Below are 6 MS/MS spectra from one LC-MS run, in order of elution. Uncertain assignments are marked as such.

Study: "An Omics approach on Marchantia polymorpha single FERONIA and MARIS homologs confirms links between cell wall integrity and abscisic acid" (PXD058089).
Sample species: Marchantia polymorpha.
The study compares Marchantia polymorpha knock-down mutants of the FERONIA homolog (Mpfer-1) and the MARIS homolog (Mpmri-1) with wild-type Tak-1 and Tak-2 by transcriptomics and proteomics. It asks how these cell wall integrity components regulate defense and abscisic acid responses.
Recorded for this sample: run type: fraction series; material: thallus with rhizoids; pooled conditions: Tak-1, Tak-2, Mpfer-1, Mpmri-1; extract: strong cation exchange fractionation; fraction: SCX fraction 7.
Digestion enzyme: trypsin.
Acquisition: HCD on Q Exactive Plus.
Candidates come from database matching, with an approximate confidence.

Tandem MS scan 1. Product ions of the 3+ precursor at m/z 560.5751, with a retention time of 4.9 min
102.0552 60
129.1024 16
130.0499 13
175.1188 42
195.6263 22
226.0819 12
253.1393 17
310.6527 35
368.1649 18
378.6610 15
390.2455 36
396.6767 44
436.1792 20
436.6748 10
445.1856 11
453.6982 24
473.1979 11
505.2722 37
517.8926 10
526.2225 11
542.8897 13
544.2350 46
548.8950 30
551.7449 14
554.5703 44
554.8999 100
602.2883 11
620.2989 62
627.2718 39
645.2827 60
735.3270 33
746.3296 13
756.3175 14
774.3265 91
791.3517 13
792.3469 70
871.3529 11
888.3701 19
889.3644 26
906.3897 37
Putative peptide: EREETENGDDDSKR (99%)
Modified residues: none; Chemical formula: C63H102N22O32; Monoisotopic mass: 1678.7030 Da; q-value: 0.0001; From protein: Uncharacterized protein (AXG93_339s1010, A0A176WAW9); Organism: Marchantia polymorpha
Peaks accounted for:
- 554.8999: p-NH3³⁺
- 774.3265: b6
- 792.3469: y7
- 620.2989: y5
- 645.2827: b5
- 102.0552: a1
- 544.2350: b4
- 554.5703: p-H2O³⁺
- 396.6767: y7²⁺
- 175.1188: y1
- 627.2718: b5-H2O
- 906.3897: y8
- 505.2722: y4
- 390.2455: y3
- 310.6527: y5²⁺
- 735.3270: y6
- 889.3644: y8-NH3
- 453.6982: y8²⁺
- 195.6263: y3²⁺
- 436.1792: b7-NH3²⁺
- 888.3701: b7
- 368.1649: y6²⁺
- 253.1393: y4²⁺
- 378.6610: b6-H2O²⁺
- 756.3175: b6-H2O
- 746.3296: a6
- 526.2225: b4-H2O
- 445.1856: y8-NH3²⁺
- 473.1979: b8²⁺
- 602.2883: y5-H2O

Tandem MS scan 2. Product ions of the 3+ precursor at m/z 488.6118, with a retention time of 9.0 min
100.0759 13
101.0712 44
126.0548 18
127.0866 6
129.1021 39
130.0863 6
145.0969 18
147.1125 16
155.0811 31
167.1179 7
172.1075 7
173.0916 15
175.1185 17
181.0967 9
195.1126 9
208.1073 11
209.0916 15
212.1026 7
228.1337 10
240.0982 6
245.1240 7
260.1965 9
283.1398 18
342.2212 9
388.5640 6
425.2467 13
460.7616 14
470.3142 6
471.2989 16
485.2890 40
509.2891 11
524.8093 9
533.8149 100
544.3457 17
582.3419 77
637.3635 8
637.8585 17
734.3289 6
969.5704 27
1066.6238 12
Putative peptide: ATQPPPAEKPATKK (90%)
Modified residues: none; Chemical formula: C65H110N18O20; Monoisotopic mass: 1462.8144 Da; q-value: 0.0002
Peaks accounted for:
- 533.8149: y10²⁺
- 582.3419: y11²⁺
- 101.0712: imm. Q
- 485.2890: y9²⁺
- 129.1021: y1-H2O
- 155.0811: b2-H2O
- 969.5704: y9
- 145.0969: a2
- 283.1398: b3-H2O
- 637.8585: y12-NH3²⁺
- 544.3457: y5
- 147.1125: y1
- 173.0916: b2
- 1066.6238: y10
- 524.8093: y10-H2O²⁺
- 195.1126: int(PP)
- 637.3635: y12-H2O²⁺
- 167.1179: int(PP-CO)
- 130.0863: y1-NH3
- 388.5640: y11³⁺

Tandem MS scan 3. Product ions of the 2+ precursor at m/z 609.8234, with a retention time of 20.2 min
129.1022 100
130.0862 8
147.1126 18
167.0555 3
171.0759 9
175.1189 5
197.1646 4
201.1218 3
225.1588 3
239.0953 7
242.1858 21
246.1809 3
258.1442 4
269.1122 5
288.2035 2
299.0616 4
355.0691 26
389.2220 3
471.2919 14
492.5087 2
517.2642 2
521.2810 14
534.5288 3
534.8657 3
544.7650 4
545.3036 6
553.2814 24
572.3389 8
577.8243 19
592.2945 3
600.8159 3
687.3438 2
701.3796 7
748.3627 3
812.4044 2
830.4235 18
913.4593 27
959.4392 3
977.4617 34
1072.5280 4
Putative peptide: LKM(+15.99)EETPAGVK (99%)
Modified residues: oxidation on M3; Chemical formula: C52H91N13O18S; Monoisotopic mass: 1217.6326 Da; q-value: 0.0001; From protein: DRBM domain-containing protein (AXG93_3756s1210, A0A176VI63); Organism: Marchantia polymorpha
Peaks accounted for:
- 129.1022: y1-H2O
- 977.4617: y9
- 913.4593: y9-CH4SO
- 553.2814: y10²⁺
- 242.1858: b2
- 577.8243: p-CH4SO²⁺
- 830.4235: y8
- 147.1126: y1
- 471.2919: y5
- 521.2810: y10-CH4SO²⁺
- 130.0862: y1-NH3
- 572.3389: y6
- 701.3796: y7
- 544.7650: y10-NH3²⁺
- 1072.5280: b10
- 389.2220: b3
- 600.8159: p-H2O²⁺
- 225.1588: b2-NH3
- 246.1809: y2

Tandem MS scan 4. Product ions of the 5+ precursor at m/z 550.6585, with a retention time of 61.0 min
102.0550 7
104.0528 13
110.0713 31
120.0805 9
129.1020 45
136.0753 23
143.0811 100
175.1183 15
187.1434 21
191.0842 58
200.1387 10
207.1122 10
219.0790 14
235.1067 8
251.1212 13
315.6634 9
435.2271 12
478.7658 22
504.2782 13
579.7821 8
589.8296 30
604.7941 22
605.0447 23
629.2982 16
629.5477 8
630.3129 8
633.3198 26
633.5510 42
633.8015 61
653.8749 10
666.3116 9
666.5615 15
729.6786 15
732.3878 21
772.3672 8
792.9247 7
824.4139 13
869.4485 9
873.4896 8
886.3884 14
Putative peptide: SMDTKDDENEYDKPIVHVESIER (99%)
Modified residues: none; Chemical formula: C115H181N31O45S; Monoisotopic mass: 2748.2549 Da; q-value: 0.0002; From protein: Low-temperature-induced 65 kDa protein (AXG93_1921s1000, A0A176WLX3); Organism: Marchantia polymorpha
Peaks accounted for:
- 191.0842: a2
- 110.0713: imm. H
- 589.8296: y10²⁺
- 633.3198: y5
- 136.0753: imm. Y
- 732.3878: y6
- 175.1183: y1
- 729.6786: y18³⁺
- 219.0790: b2
- 104.0528: imm. M
- 504.2782: y4
- 435.2271: y7²⁺
- 653.8749: y11²⁺
- 869.4485: y7
- 772.3672: y19³⁺
- 102.0550: imm. E
- 792.9247: y13²⁺

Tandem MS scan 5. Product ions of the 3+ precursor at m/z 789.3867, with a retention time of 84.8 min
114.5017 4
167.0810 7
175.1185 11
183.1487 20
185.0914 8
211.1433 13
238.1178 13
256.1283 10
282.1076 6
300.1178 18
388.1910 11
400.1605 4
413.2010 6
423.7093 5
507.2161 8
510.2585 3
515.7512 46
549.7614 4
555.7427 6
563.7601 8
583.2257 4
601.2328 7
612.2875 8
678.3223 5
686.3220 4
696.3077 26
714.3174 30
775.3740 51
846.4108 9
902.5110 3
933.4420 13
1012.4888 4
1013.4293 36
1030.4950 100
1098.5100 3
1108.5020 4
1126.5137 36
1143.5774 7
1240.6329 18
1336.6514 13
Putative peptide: DFHGGSIPSDLPLPSAPGMTVDR (99%)
Modified residues: none; Chemical formula: C103H160N28O34S; Monoisotopic mass: 2365.1372 Da; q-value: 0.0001; From protein: Uncharacterized protein (AXG93_2584s1480, A0A176VGN8); Organism: Marchantia polymorpha
Peaks accounted for:
- 1030.4950: y10
- 775.3740: y7
- 515.7512: y10²⁺
- 1126.5137: b11
- 1013.4293: b10
- 714.3174: b7
- 696.3077: b7-H2O
- 183.1487: int(IP-CO)
- 1240.6329: y12
- 300.1178: int(PSD)
- 933.4420: y9
- 238.1178: int(PSA-H2O)
- 1336.6514: b13
- 211.1433: int(IP)
- 175.1185: y1
- 388.1910: y7²⁺
- 256.1283: int(PSA)
- 846.4108: y8
- 563.7601: b11²⁺
- 612.2875: b12²⁺
- 507.2161: b10²⁺
- 185.0914: int(PS)
- 167.0810: int(PS-H2O)
- 1143.5774: y11
- 601.2328: b6
- 282.1076: int(PSD-H2O)
- 413.2010: int(IPSD)
- 423.7093: y8²⁺
- 678.3223: y6
- 583.2257: b6-H2O
- 1108.5020: b11-H2O
- 400.1605: b3
- 1012.4888: y10-H2O
- 686.3220: a7

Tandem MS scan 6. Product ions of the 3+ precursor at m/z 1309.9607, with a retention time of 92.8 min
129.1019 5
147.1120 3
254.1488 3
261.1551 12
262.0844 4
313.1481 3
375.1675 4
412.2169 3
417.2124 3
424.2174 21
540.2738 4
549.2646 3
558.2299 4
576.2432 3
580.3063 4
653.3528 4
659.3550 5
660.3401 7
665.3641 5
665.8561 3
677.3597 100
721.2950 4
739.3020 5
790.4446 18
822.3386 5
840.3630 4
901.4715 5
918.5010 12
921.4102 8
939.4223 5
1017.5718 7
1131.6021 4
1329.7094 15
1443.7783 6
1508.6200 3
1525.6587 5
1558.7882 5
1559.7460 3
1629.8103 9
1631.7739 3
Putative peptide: MGGTTQYTVNNQMVNATLM(+15.99)NIADNPTNVQLPGVYNK (65%) or MGGTTQYTVNNQM(+15.99)VNATLMNIADNPTNVQLPGVYNK (30%)
Too few site-determining ions to place the modification firmly.
Peaks accounted for for the first candidate:
- 677.3597: y6
- 424.2174: y3
- 790.4446: y7
- 1329.7094: y12
- 261.1551: y2
- 918.5010: y8
- 1629.8103: y15
- 921.4102: b9-H2O
- 1017.5718: y9
- 660.3401: y6-NH3
- 665.3641: y12²⁺
- 901.4715: y8-NH3
- 1558.7882: y14
- 939.4223: b9
- 129.1019: y1-H2O
- 1525.6587: b14
- 739.3020: b7
- 822.3386: b8-H2O
- 1131.6021: y10
- 375.1675: int(LM(+15.99)N)
- 580.3063: y5
- 540.2738: int(PTNVQ)
- 721.2950: b7-H2O
- 558.2299: b6-H2O
- 840.3630: b8
- 262.0844: int(M(+15.99)N)
- 313.1481: int(NPT)
- 254.1488: int(PGV)
- 147.1120: y1
- 412.2169: int(PTNV)
- 417.2124: int(PGVY)
- 576.2432: b6